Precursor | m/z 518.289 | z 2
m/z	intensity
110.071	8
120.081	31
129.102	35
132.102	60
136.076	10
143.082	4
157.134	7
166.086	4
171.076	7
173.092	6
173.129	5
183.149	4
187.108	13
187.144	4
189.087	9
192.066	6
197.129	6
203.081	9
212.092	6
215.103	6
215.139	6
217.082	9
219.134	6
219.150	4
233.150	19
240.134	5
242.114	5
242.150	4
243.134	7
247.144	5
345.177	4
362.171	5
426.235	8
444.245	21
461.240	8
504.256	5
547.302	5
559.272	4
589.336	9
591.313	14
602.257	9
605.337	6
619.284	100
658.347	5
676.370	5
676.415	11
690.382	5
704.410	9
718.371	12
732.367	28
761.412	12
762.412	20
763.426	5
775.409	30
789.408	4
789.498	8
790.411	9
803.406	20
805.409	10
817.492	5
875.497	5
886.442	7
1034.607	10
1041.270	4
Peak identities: 132.102 [y1 +L], 217.082 [b2 +SE], 345.177 [b3 +K], 444.245 [b4 +V], 591.313 [b5 +F], 690.382 [b6 +V], 805.409 [b7 +D], 426.235 [b4-H2O], 189.087 [a2], 362.171 [int(FVD)], 461.240 [int(VFVD)], 120.081 [immonium F]
Suggested sequence: SEKVFVDVL (confidence 0.99)
Calculated mass: 1034.5648 Da; Bonds covered: 7 of 8; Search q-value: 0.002; Observed mass: 1034.563 Da; Residues the ladder does not order: S1-E2

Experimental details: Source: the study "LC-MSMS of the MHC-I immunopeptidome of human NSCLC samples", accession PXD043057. This one is from Homo sapiens. Recorded for this sample: material: lung tumor tissue; clinical group: non-small cell lung carcinoma; extract: MHC class I immunoprecipitation (W6/32), eluted peptides. These are peptides measured without any protease digest. Mass spectrometer used: orbitrap.